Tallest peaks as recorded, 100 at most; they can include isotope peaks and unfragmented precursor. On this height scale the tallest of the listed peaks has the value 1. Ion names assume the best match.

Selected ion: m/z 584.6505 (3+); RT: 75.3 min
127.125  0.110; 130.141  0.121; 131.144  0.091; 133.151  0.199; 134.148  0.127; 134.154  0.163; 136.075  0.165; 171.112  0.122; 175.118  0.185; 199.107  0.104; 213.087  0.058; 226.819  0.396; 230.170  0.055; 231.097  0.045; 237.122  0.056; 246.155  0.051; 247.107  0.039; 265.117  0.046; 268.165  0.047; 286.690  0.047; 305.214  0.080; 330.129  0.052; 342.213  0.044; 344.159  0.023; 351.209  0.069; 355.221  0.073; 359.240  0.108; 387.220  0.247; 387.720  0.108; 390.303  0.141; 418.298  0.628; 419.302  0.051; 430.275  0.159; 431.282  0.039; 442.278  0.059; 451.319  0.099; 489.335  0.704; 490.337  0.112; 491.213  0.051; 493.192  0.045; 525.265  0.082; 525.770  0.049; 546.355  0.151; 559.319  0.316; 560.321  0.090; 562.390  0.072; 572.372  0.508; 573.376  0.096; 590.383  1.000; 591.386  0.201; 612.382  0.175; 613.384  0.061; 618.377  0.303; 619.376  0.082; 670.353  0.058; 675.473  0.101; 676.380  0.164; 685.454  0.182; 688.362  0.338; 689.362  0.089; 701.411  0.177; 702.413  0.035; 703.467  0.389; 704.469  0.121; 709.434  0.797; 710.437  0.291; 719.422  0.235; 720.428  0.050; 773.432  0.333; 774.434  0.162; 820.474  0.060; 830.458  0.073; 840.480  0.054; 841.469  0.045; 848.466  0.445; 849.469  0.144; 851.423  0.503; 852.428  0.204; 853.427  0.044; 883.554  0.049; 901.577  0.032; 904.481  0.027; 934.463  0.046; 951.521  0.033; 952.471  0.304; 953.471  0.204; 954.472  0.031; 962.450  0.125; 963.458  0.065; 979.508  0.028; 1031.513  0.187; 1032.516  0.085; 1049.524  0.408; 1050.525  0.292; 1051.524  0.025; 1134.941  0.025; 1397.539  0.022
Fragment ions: y1 at 175.118, y3 at 359.240, y6 at 676.380, y7 at 773.432, y7²⁺ at 387.220, y8 at 904.481, b1 at 418.298, b2 at 489.335, b3 at 618.377, b4 at 719.422, b5 at 848.466, b6 at 979.508, y3-NH3 at 342.213, y4-CH4SO at 442.278, y6-CH4SO at 612.382, y7-CH4SO at 709.434, y7-CH4SO²⁺ at 355.221, y8-CH4SO at 840.480, b4-H2O at 701.411, b5-H2O at 830.458, a1 at 390.303, a3 at 590.383, a5 at 820.474, int(GL) at 171.112, int(ET-H2O) at 213.087, int(ET) at 231.097, int(PGL) at 268.165, whole tag at 305.214, reporter ion at 127.125, reporter ion at 130.141, reporter ion at 131.144, reporter ion at 133.151, reporter ion at 134.148, reporter ion at 134.154, y7²⁺ iso1 at 387.720, b1 iso1 at 419.302, b2 iso1 at 490.337, a3 iso1 at 591.386, y6-CH4SO iso1 at 613.384, b3 iso1 at 619.376, b4-H2O iso1 at 702.413, y7-CH4SO iso1 at 710.437, b4 iso1 at 720.428, y7 iso1 at 774.434, b5 iso1 at 849.469
Likeliest peptide: [TMTpro]-IAETEMPGLM[Oxidation]ALR [0.99]
Precursor error: +0.8 ppm
From protein: Adenosylhomocysteinase (ahcY, Q6MNC0)
Stretches of unproven order: G8-M10, A11-L12
Further peaks fit a co-eluting peptide: [TMTpro]-LATLPTYEEAIAR [z=3] - y2 at 246.155, y4 at 430.275, y5 at 559.319, y6 at 688.362, b4 at 703.467, y7 at 851.423, y8 at 952.471, y9 at 1049.524

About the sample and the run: The biological material was derived from Bdellovibrio bacteriovorus HD100. Sample details: strain: HD100 and K-12 MG1655; material: cell pellet; genotype: wild type; medium: Ca/HEPES buffer. Protease: trypsin. For these measurements the instrument was Orbitrap Fusion Lumos.